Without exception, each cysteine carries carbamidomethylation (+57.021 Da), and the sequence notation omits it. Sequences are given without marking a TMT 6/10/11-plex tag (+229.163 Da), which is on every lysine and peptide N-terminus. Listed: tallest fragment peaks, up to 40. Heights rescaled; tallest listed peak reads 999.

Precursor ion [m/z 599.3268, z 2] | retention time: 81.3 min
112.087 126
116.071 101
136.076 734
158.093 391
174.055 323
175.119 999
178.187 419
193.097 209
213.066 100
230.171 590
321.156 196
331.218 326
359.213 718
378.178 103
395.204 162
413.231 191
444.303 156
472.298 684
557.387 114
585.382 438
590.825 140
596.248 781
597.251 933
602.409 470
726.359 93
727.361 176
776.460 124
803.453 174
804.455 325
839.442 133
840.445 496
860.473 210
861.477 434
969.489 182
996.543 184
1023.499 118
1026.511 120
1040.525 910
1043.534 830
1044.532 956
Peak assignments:
mz,ion
112.09,R-NH3 immonium
136.08,Y immonium
158.09,y1-NH3
175.12,y1
230.17,cleaved tag
321.16,y2-NH3
331.22,a1
359.21,b1
378.18,y3-NH3
395.20,y3
444.30,a2
472.30,b2
557.39,a3
585.38,b3
596.25,y4-NH3
726.36,y5
803.45,b4
839.44,y6
860.47,b5
Rank 1: ELLW[Dioxidation]GYR
Certainty: 0.90
Other candidates: none found
Bond coverage: 6 of 6; Observed mass: 1196.639 Da; Order not fixed by the main ion series: none

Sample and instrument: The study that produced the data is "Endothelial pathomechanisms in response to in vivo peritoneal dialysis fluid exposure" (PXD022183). The analysed material came from Homo sapiens. Proteins were digested with trypsin. Peptides were fragmented with HCD and the spectra were recorded on Q Exactive.